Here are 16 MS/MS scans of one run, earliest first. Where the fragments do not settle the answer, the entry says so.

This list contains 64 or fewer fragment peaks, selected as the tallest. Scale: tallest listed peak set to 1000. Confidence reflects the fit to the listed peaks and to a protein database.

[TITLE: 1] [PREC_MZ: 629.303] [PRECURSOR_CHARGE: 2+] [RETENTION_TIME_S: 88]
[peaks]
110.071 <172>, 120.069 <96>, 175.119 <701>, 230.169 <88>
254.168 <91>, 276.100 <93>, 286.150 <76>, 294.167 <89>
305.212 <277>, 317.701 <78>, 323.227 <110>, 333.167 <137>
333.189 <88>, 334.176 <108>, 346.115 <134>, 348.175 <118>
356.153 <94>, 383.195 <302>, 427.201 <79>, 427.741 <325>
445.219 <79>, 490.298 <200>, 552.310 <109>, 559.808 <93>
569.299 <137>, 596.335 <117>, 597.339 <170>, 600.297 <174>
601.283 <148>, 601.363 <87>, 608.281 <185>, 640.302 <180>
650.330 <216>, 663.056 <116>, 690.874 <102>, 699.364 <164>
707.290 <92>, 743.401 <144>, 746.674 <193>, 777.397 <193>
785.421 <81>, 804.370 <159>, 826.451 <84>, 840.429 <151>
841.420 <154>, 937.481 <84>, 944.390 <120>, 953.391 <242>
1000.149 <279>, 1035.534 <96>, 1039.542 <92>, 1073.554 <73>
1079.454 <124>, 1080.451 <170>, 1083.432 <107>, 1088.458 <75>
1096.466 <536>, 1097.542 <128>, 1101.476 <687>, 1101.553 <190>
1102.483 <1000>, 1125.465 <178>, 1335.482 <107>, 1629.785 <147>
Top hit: (tmtpro)-GQC(cam)MSGASR
Conf.: 0.35
Alternative assignments: another sequence or form, probability 0.65
Ions assigned: 175.119 y1+ | 333.189 y3+ | 490.298 b2+ | 608.281 y6+ | 650.330 b3+

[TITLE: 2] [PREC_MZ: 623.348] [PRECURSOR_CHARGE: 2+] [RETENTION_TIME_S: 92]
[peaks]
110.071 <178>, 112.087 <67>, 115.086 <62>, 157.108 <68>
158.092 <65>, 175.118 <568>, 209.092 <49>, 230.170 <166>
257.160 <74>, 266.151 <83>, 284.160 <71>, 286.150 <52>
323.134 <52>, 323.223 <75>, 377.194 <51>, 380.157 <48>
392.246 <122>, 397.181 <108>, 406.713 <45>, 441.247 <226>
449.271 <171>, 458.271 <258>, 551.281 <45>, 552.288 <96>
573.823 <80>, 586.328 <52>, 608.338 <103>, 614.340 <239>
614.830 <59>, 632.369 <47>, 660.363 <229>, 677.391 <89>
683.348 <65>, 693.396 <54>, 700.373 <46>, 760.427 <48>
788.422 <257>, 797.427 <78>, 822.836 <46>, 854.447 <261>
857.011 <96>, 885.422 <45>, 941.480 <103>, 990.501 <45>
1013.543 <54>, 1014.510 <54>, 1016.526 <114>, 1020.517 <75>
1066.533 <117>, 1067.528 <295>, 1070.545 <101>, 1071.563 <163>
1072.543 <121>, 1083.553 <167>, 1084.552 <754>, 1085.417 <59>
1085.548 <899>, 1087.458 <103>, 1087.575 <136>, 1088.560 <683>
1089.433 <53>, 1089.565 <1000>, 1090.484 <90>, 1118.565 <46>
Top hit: (tmtpro)-SGPTHVSTR
Conf.: 0.55
Alternative assignments: another sequence or form, probability 0.45
Ions assigned: 110.071 imm(H) | 112.087 imm(R-NH3) | 157.108 y1-H2O+ | 158.092 y1-NH3+ | 175.118 y1+ | 392.246 b1+ | 449.271 b2+ | 614.340 prec-H2O++ | 614.830 prec-NH3++ | 683.348 y6-NH3+ | 700.373 y6+ | 797.427 y7+ | 854.447 y8+ | 1071.563 b8+

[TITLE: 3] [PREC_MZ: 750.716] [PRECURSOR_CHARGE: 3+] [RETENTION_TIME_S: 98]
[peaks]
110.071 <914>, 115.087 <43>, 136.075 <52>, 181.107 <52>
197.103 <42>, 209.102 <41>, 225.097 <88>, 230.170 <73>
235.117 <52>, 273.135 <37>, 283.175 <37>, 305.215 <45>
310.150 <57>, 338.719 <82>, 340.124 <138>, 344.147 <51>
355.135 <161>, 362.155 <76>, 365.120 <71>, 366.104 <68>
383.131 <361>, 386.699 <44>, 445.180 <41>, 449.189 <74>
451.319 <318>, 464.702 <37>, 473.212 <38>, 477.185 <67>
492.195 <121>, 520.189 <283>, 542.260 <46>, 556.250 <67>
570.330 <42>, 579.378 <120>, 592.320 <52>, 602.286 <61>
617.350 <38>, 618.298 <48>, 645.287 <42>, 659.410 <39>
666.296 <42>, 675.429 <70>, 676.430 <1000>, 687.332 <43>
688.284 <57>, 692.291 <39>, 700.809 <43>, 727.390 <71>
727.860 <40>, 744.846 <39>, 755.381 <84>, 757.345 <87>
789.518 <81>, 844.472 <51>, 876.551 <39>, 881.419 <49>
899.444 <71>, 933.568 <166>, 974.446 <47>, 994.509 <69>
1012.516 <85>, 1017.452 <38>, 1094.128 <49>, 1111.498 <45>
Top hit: no reliable match

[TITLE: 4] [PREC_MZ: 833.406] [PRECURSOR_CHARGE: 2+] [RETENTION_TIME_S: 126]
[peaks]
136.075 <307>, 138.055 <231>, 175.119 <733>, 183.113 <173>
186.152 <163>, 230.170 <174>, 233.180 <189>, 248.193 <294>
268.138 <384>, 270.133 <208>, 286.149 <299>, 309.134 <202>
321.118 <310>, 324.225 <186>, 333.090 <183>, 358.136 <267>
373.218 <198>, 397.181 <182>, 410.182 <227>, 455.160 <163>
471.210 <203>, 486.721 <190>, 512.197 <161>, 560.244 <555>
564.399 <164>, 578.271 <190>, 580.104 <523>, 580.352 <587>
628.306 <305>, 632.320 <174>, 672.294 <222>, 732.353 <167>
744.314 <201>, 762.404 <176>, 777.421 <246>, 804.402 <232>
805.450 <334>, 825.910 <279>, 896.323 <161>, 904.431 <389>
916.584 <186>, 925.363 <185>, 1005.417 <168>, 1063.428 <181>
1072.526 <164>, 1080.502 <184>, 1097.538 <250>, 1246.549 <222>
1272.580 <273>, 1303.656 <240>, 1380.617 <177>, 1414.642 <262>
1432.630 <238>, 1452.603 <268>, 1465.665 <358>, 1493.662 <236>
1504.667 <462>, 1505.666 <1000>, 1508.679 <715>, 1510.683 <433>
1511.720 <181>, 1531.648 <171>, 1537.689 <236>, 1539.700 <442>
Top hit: no reliable match

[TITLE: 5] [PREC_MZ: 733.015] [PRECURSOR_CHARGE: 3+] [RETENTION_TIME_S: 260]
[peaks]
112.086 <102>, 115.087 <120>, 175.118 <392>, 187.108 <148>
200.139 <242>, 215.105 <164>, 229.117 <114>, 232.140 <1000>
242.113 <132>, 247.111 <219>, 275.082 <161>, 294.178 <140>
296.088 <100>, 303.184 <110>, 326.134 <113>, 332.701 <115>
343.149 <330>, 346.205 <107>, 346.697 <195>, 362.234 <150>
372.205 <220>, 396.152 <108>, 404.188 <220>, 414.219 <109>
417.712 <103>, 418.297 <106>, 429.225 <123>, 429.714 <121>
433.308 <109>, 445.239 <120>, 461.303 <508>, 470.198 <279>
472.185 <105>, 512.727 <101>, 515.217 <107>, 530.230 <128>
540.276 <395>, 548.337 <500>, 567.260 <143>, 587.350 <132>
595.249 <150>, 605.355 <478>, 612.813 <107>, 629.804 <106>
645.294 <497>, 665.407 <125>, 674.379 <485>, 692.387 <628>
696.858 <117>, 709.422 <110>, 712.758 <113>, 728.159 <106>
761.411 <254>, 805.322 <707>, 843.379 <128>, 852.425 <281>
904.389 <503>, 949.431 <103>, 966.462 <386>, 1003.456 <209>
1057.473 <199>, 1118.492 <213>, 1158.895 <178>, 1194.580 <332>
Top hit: no reliable match

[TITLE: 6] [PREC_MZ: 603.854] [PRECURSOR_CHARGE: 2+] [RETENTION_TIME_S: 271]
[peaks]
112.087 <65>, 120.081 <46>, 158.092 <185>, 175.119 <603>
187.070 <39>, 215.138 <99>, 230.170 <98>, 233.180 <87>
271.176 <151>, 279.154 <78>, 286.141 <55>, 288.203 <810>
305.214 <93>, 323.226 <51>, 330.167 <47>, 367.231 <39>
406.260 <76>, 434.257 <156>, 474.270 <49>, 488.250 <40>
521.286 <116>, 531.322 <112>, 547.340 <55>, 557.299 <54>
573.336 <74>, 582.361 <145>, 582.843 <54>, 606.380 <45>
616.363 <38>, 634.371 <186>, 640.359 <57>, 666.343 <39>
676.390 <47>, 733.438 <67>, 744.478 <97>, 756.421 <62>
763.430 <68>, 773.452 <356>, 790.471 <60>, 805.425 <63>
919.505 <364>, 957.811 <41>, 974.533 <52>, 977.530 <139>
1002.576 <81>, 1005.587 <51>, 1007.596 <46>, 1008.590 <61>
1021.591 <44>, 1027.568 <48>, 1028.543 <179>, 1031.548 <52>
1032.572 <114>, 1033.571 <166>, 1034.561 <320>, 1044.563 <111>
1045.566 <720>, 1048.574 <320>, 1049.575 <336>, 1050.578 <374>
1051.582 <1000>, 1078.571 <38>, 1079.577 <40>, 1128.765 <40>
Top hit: (tmtpro)-ESIVGEIR
Conf.: 0.90
Share of listed intensity explained: 40%; Source protein: Protein ITPRID2 (ITPRID2, P28290); Protein positions: 1228-1235
Ions assigned: 112.087 imm(R-NH3) | 158.092 y1-NH3+ | 175.119 y1+ | 271.176 y2-NH3+ | 286.141 int VGE | 288.203 y2+ | 305.214 cleaved tag | 406.260 a1+ | 434.257 b1+ | 474.270 y4+ | 521.286 b2+ | 573.336 y5+ | 606.380 a3+ | 616.363 b3-H2O+ | 634.371 b3+ | 733.438 b4+ | 756.421 y7-NH3+ | 773.452 y7+ | 790.471 b5+ | 919.505 b6+ | 1032.572 b7+

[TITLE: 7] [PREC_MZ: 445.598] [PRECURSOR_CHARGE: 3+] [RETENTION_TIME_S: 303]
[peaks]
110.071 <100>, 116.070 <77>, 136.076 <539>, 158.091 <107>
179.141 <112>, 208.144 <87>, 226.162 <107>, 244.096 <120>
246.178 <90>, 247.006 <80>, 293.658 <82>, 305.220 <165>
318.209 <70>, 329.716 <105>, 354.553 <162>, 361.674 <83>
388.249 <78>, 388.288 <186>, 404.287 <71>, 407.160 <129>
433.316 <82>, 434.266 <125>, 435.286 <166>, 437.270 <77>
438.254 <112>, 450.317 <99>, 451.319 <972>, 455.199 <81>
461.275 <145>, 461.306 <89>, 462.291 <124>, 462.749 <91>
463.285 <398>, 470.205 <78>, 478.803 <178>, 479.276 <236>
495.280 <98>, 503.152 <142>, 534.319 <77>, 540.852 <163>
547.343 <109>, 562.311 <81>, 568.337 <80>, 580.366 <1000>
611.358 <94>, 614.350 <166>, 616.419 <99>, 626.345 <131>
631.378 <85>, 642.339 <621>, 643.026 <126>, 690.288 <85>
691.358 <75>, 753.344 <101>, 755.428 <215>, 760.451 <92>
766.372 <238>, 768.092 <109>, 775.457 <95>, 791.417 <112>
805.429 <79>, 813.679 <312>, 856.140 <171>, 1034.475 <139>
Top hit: unknown

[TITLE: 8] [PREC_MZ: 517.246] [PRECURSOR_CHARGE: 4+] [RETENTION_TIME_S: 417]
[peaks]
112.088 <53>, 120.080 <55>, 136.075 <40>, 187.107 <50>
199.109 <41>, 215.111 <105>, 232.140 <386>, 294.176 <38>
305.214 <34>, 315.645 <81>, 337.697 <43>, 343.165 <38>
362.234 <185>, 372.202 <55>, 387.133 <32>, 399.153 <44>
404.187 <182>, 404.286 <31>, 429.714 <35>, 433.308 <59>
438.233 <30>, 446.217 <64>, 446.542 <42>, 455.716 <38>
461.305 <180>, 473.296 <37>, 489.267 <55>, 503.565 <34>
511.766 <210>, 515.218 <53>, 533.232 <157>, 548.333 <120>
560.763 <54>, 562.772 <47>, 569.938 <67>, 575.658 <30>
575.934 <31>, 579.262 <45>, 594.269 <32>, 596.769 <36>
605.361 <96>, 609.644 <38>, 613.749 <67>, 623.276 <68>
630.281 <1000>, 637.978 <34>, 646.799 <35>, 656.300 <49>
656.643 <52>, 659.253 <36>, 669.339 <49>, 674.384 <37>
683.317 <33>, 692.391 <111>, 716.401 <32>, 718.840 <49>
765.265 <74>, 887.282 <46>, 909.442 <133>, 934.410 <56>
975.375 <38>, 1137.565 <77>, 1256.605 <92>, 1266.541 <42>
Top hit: not identified

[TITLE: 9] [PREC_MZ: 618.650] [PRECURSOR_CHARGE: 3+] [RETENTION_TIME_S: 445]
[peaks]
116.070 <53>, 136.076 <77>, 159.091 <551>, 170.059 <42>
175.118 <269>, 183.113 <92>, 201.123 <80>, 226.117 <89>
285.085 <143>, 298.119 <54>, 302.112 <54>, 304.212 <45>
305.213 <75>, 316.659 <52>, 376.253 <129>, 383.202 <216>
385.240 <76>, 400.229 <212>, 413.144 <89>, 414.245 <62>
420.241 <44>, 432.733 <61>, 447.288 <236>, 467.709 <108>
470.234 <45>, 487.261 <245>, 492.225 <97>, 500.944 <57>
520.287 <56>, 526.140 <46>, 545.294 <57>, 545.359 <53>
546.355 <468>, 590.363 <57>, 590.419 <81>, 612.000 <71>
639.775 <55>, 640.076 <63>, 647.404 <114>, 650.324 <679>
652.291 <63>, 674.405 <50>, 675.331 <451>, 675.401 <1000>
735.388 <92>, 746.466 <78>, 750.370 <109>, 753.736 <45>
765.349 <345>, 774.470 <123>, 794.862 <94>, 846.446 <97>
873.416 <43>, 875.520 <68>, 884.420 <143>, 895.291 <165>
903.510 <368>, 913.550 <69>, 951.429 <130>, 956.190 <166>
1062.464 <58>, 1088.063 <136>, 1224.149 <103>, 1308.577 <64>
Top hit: unassigned

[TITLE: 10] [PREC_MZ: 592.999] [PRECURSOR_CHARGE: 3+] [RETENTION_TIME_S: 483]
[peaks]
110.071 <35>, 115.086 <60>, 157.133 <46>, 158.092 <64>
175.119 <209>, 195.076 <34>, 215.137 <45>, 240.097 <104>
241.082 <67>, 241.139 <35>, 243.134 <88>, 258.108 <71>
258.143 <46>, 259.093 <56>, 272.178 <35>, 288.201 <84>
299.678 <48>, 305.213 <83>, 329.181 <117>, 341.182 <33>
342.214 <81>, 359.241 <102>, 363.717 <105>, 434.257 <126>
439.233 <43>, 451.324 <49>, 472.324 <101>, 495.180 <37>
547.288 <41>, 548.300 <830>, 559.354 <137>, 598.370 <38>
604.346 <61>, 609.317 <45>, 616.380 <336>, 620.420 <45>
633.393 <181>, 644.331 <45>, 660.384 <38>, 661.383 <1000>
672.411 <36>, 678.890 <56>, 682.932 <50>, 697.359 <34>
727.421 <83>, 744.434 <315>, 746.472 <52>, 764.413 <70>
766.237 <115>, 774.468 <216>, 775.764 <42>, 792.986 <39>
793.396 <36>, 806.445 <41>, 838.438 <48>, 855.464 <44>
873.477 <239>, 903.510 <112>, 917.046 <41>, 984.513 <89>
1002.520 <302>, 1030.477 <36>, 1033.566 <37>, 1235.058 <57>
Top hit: no reliable match

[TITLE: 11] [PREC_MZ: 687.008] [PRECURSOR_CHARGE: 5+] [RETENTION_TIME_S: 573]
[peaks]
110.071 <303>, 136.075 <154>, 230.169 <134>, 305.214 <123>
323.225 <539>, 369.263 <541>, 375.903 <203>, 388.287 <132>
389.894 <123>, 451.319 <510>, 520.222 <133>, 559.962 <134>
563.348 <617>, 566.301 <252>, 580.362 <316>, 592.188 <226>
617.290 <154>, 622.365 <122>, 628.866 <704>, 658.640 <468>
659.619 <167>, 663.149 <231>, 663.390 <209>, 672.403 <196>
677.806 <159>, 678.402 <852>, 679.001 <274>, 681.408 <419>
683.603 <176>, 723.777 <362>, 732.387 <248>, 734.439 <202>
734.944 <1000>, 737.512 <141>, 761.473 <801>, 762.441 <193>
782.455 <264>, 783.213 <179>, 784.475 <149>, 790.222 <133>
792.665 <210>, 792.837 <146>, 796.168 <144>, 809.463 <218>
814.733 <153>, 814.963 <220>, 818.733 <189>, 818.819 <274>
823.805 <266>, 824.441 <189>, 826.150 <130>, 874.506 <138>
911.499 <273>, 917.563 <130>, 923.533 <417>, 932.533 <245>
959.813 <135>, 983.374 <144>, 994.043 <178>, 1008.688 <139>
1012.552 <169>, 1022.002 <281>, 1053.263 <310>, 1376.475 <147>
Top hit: no peptide assigned

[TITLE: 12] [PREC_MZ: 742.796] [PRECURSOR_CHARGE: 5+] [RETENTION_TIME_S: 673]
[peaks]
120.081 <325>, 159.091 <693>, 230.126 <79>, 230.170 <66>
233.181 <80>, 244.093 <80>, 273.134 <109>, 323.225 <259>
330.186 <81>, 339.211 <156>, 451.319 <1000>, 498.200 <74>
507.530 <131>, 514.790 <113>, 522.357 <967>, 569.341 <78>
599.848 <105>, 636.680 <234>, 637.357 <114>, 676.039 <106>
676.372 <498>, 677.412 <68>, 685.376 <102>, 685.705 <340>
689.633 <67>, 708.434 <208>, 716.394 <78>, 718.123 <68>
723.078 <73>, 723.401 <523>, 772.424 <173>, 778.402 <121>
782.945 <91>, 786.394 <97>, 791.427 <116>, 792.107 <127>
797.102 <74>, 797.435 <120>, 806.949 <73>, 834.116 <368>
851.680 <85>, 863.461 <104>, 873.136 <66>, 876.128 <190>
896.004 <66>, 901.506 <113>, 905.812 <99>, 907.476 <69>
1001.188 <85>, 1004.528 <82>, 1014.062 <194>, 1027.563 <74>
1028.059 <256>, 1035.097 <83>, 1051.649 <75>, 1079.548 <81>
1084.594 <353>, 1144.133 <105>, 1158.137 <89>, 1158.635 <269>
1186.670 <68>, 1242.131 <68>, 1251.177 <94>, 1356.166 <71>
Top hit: unidentified

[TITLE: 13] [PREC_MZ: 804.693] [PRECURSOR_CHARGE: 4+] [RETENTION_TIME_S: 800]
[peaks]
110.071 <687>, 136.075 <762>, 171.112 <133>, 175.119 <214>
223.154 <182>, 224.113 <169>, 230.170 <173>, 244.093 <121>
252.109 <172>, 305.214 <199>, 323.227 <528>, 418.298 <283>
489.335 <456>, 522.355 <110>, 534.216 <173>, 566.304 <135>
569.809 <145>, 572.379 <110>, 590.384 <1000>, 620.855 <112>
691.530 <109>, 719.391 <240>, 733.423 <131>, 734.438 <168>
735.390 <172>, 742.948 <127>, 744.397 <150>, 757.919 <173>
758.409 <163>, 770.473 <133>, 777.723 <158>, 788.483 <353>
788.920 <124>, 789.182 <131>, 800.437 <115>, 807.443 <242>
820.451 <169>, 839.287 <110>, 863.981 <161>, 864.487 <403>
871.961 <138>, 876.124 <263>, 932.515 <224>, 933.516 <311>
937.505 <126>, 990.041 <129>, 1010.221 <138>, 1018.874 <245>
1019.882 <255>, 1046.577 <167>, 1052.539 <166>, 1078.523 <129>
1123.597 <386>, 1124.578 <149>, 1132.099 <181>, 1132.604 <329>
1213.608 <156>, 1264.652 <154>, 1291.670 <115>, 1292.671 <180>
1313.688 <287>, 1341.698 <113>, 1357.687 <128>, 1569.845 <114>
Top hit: no peptide assigned

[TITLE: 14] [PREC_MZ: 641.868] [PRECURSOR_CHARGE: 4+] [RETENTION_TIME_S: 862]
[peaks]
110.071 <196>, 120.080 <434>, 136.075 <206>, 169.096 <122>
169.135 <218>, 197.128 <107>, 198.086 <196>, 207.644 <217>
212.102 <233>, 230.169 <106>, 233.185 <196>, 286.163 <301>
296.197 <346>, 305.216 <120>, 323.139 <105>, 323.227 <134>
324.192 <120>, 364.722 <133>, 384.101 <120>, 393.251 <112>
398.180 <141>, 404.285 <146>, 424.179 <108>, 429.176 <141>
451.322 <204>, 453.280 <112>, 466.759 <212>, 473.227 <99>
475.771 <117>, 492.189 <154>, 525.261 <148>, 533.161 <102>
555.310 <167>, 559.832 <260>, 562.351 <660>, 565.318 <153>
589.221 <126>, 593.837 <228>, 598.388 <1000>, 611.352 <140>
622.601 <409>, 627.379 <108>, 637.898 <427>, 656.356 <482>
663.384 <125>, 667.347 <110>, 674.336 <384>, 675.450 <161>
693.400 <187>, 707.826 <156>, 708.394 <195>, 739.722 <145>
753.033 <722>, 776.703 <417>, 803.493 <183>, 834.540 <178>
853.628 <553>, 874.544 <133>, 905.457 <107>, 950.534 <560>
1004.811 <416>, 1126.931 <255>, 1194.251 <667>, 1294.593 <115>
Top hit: (tmtpro)-SLGLQM(ox)PVVVQSMYIFK(tmtpro)
Conf.: 0.90
Share of listed intensity explained: 25%; Source protein: Phytanoyl-CoA dioxygenase domain-containing protein 1 (PHYHD1, Q5SRE7); Protein positions: 129-145
Ions assigned: 120.080 imm(F) | 136.075 imm(Y) | 296.197 int PVV | 305.216 cleaved tag | 451.322 y1+ | 562.351 b3+ | 598.388 y2+ | 803.493 b5+ | 874.544 y4+ | 950.534 b6+

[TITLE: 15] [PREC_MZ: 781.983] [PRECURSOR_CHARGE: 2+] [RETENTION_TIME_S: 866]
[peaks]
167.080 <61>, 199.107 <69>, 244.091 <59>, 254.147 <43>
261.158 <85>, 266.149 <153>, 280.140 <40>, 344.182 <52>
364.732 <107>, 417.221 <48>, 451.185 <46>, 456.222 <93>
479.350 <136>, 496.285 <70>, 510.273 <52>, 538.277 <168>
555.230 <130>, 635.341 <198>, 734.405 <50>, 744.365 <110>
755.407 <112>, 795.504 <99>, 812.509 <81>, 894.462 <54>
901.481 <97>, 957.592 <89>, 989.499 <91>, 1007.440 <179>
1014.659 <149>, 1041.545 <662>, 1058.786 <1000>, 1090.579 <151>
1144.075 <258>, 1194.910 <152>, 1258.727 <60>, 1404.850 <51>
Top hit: unassigned

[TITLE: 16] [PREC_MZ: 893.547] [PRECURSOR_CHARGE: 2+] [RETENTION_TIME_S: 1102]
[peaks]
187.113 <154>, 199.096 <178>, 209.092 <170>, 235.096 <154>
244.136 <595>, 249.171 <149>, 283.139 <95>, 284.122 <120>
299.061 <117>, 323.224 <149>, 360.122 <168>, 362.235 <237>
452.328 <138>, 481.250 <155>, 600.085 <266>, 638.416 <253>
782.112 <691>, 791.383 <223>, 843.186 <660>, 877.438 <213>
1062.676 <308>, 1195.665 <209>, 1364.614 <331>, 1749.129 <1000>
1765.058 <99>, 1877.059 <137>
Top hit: not identified

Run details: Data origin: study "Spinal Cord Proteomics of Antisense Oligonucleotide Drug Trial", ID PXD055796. Sample source (organism): Homo sapiens. The digest was prepared with trypsin. How were the spectra acquired? On Orbitrap Astral, using HCD.